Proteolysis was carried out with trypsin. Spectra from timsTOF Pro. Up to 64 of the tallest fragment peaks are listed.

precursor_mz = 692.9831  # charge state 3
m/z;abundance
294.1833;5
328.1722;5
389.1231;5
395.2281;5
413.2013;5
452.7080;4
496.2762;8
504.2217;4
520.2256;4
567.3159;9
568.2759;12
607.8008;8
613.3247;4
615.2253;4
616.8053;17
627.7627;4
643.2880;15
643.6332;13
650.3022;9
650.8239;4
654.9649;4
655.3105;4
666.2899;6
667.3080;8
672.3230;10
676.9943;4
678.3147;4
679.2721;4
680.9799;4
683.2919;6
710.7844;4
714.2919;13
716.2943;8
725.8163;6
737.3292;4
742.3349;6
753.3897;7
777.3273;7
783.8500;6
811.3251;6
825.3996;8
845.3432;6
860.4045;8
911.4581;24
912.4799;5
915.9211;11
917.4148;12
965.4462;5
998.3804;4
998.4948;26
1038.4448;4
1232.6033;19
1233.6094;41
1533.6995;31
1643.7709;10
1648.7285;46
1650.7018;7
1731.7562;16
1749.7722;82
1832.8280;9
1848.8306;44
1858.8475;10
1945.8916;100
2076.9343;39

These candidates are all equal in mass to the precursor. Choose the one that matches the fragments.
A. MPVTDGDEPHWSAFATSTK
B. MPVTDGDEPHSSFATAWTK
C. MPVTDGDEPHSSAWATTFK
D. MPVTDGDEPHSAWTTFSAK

Answer C: MPVTDGDEPHSSAWATTFK. Matched b and y ions: 12 for A, 13 for B, 18 for C and 13 for D.

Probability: 99%
Matched peaks:
- 294.18: y2
- 395.23: y3
- 496.28: y4
- 567.32: y5
- 753.39: y6
- 911.46: y8
- 998.49: y9
- 568.28: y10++
- 1232.60: y11
- 616.81: y11++
- 1533.70: y14
- 1648.73: y15
- 1749.77: y16
- 1848.83: y17
- 1945.89: y18
- 328.17: b3
- 716.29: b7
- 845.34: b8
- 607.80: y11-H2O++
- 672.32: y12-H2O++
- 1731.76: y16-H2O
- 915.92: y17-H2O++
- 2076.93: parent
- 413.20: int. PVTD